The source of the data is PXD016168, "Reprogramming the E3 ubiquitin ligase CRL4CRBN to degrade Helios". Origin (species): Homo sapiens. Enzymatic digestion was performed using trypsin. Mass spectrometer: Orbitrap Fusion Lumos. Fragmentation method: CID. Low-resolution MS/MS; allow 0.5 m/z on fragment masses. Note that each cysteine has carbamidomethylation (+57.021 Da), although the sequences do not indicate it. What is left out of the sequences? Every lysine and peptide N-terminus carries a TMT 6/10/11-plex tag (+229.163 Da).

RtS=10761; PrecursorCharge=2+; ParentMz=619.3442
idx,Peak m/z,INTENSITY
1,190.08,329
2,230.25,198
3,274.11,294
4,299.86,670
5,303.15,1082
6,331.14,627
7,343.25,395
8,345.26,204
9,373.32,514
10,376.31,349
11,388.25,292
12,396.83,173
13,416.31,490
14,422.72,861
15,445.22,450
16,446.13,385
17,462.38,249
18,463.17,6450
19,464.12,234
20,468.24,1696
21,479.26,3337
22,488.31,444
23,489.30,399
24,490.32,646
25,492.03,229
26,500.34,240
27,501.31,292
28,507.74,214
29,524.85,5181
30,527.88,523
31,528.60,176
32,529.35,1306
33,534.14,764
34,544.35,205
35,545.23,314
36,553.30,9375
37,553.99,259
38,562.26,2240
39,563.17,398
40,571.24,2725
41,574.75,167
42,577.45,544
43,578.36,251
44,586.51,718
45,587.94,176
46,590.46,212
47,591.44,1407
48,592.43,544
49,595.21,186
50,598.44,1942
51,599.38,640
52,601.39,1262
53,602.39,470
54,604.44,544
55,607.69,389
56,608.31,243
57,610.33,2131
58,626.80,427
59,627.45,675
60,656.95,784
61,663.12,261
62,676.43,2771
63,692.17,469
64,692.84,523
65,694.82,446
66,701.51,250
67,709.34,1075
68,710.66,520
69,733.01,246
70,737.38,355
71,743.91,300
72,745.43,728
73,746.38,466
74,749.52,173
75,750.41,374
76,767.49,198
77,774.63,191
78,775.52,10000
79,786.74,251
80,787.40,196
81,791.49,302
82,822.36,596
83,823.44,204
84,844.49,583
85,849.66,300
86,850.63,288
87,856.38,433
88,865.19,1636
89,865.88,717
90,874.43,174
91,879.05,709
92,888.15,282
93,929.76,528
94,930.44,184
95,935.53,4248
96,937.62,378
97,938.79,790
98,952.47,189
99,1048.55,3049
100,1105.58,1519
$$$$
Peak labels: 190.08 (y2) | 303.15 (y3) | 388.25 (a2) | 416.31 (b2) | 445.22 (y4-18) | 463.17 (y4) | 464.12 (y4 isotope) | 501.31 (a3) | 529.35 (b3) | 545.23 (y5-17) | 562.26 (y5) | 563.17 (y5 isotope) | 610.33 (precursor-18^2+) | 676.43 (b4) | 709.34 (y6) | 775.52 (b5) | 822.36 (y7) | 823.44 (y7 isotope) | 935.53 (b6) | 1048.55 (b7) | 1105.58 (b8)
Top hit: SVLFVCLGN - almost certain
Modifications: only the fixed ones
Calculated monoisotopic mass: 1236.6739 Da
Intensity explained: 41%
Cleavages seen: 7 of 8
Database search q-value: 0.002
Organism: Homo sapiens
Termini: one end was not made by the enzyme
Order taken from the database: S1-V2